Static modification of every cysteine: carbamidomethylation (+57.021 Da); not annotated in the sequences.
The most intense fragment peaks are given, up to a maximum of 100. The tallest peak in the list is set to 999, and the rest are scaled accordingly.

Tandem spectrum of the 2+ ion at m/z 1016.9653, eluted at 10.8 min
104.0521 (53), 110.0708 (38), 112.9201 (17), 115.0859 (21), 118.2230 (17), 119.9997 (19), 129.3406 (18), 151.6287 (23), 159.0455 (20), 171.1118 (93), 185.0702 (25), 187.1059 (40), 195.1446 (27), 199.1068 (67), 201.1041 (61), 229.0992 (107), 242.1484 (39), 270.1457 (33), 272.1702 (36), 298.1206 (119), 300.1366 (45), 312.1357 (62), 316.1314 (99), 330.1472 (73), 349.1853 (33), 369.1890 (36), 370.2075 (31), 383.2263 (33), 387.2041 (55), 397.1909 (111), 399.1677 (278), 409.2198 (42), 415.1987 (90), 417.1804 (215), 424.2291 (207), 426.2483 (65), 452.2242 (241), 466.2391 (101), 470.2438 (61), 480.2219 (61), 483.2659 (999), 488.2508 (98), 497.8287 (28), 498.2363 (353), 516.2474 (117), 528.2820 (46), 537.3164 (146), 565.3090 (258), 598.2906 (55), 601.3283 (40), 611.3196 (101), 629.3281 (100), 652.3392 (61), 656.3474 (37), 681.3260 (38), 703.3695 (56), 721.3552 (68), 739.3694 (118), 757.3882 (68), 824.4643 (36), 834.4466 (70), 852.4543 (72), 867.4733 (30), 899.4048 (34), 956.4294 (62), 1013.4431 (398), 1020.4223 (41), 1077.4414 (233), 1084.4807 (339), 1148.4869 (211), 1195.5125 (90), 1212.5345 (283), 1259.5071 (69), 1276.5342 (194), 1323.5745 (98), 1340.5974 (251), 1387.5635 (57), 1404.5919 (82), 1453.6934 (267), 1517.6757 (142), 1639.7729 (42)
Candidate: TPMSVLQQAGGSM[Oxidation]MDGPGPR
How sure: fair, 65%
Lower-ranked matches: TPMSVLQQAGGSMM[Oxidation]DGPGPR (speculative, 30%)
Too few site-determining ions to place the modification firmly.
Neutral mass: 2031.916 Da
Fragment assignments (top candidate): 272.1702 -> y2+, 426.2483 -> y4+, 483.2659 -> y5+, 598.2906 -> y6+, 1020.4223 -> y10+, 1077.4414 -> y11+, 1148.4869 -> y12+, 1276.5342 -> y13+, 1404.5919 -> y14+, 1517.6757 -> y15+, 199.1068 -> b2+, 330.1472 -> b3+, 417.1804 -> b4+, 516.2474 -> b5+, 629.3281 -> b6+, 757.3882 -> b7+, 409.2198 -> y4-NH3+, 466.2391 -> y5-NH3+, 899.4048 -> y9-CH4SO+, 1013.4431 -> y11-CH4SO+, 1084.4807 -> y12-CH4SO+, 1212.5345 -> y13-CH4SO+, 1259.5071 -> y13-NH3+, 1340.5974 -> y14-CH4SO+, 1387.5635 -> y14-NH3+, 1639.7729 -> y17-CH4SO+, 312.1357 -> b3-H2O+, 399.1677 -> b4-H2O+, 498.2363 -> b5-H2O+, 611.3196 -> b6-H2O+, 171.1118 -> a2+, 488.2508 -> a5+, 187.1059 -> internal SV, 201.1041 -> internal PM-CO, 229.0992 -> internal PM, 242.1484 -> internal LQ, 298.1206 -> internal PMS-H2O, 316.1314 -> internal PMS, 370.2075 -> internal LQQ, 415.1987 -> internal PMSV, 528.2820 -> internal PMSVL, 104.0521 -> imm M

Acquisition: Protein cleavage by trypsin. Instrument = Orbitrap Fusion Lumos.